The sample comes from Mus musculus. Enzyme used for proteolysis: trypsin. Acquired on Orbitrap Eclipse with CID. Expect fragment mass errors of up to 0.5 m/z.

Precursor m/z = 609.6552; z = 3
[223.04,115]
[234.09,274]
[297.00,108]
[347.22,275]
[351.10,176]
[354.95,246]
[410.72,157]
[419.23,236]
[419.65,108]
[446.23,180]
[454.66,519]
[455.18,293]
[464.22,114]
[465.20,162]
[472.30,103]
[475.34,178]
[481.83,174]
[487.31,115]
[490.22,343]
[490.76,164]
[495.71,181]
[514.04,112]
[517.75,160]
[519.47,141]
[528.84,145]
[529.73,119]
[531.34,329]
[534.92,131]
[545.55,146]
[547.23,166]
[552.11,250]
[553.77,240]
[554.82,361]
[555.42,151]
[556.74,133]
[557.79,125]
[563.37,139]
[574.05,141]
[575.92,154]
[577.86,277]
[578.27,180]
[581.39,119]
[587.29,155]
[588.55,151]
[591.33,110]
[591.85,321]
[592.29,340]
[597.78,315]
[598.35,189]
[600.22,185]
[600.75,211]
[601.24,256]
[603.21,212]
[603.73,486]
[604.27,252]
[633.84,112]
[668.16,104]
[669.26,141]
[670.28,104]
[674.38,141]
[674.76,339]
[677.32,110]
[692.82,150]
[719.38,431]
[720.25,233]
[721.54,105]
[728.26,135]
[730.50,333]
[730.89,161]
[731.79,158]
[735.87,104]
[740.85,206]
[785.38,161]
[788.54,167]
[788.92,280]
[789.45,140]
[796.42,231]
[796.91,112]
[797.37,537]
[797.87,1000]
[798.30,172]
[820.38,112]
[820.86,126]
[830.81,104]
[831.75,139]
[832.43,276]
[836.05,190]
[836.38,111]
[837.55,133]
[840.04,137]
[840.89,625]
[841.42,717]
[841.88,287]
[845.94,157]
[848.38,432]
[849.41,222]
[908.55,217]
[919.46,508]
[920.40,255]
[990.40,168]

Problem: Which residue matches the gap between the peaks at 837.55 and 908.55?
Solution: The spacing comes out at 71.00. That corresponds to alanine (A), residue mass 71.04.

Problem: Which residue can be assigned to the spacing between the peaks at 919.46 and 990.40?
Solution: That is a gap of 70.94, so it matches alanine (A) (residue mass 71.04).

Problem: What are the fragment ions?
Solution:
234.09  y2
347.22  y3
475.34  y4
604.27  y5
719.38  y6
848.38  y7
919.46  y8
990.40  y9
495.71  y9++
730.50  y14++
837.55  b9
419.23  b9++
908.55  b10
454.66  b10++
490.22  b11++
554.82  b12++
740.85  b15++
797.87  b16++
841.42  b17++
587.29  y5-NH3
464.22  b5-NH3
603.73  p-H2O+++
720.25  y6 M+1
849.41  y7 M+1
920.40  y8 M+1

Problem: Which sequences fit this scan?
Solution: QPAALTAALAAEDEQLSK, 99%

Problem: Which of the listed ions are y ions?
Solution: y2, y3, y4, y5, y6, y7, y8, y9 and y14.